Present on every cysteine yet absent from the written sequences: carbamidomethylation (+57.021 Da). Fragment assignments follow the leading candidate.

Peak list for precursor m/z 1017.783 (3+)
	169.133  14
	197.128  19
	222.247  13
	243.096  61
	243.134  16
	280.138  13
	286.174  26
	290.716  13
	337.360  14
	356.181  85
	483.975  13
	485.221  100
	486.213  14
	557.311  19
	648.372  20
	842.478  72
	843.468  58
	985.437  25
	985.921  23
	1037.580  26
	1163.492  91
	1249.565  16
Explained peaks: b2 at 243.096, EL internal at 243.134, b3 at 356.181, b4 at 485.221, y20^2 at 1163.492
Top hit: (+42.01)-AELELQPTAEERDEFQMDDGDDSIQK 0.60; or another sequence or form 0.40
Precursor neutral mass: 3050.327 Da

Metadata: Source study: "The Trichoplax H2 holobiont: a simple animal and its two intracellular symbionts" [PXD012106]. organism=Trichoplax sp. H2. Experimental condition: material: whole animals. Digestion: trypsin. Instrument = Q Exactive; fragmentation = HCD.